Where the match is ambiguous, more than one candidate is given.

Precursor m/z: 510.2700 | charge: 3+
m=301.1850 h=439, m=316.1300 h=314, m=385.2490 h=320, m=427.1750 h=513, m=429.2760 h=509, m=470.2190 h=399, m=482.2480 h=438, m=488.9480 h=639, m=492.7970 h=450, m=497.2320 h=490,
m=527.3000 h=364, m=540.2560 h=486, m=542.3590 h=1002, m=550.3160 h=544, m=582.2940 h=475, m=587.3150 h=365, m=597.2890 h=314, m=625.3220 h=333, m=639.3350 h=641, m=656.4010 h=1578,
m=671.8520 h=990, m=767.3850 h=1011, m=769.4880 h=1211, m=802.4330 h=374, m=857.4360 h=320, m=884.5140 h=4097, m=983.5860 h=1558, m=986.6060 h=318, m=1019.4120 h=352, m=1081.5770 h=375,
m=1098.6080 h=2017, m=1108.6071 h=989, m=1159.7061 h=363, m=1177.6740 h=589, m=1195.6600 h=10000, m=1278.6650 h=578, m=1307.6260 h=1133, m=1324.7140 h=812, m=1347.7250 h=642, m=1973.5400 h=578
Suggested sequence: VSM[Oxidation]PDVDLNLKGPK
Probability correct: 0.99
Molecular formula: C66H113N17O22S
Calculated mass: 1527.7967 Da
Mass error: -5.6 ppm
Intensity explained: 63%
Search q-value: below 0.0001
Observed mass: 1527.788 Da
Order not shown by the fragments: V1-S2, G12-K14
Ion assignments:
m=301.1850 h=439 y3, m=316.1300 h=314 b3-H2O, m=385.2490 h=320 y7 2+, m=427.1750 h=513 none, m=429.2760 h=509 y4, m=470.2190 h=399 none, m=482.2480 h=438 none, m=488.9480 h=639 none, m=492.7970 h=450 none, m=497.2320 h=490 none,
m=527.3000 h=364 none, m=540.2560 h=486 none, m=542.3590 h=1002 y5, m=550.3160 h=544 none, m=582.2940 h=475 none, m=587.3150 h=365 none, m=597.2890 h=314 none, m=625.3220 h=333 none, m=639.3350 h=641 none, m=656.4010 h=1578 y6,
m=671.8520 h=990 y12 2+, m=767.3850 h=1011 none, m=769.4880 h=1211 y7, m=802.4330 h=374 none, m=857.4360 h=320 none, m=884.5140 h=4097 y8, m=983.5860 h=1558 y9, m=986.6060 h=318 none, m=1019.4120 h=352 none, m=1081.5770 h=375 y10-NH3,
m=1098.6080 h=2017 y10, m=1108.6071 h=989 none, m=1159.7061 h=363 none, m=1177.6740 h=589 none, m=1195.6600 h=10000 y11, m=1278.6650 h=578 none, m=1307.6260 h=1133 none, m=1324.7140 h=812 none, m=1347.7250 h=642 none, m=1973.5400 h=578 none

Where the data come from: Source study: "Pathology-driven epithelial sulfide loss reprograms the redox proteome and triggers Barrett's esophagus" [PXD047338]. Sample source (organism): Homo sapiens. Biopsies lysed in HEN buffer with NBF-Cl; persulfidated proteins enriched (dimedone-based switch) or total proteome after methanol/chloroform precipitation; trypsin digestion, HLB desalting; nanoLC C18 gradient, timsTOF Pro 2 PASEF DDA; PEAKS Online. Conditions of this sample: material: esophageal biopsy. Peptides were produced with trypsin as the protease. Acquisition instrument: timsTOF Pro 2.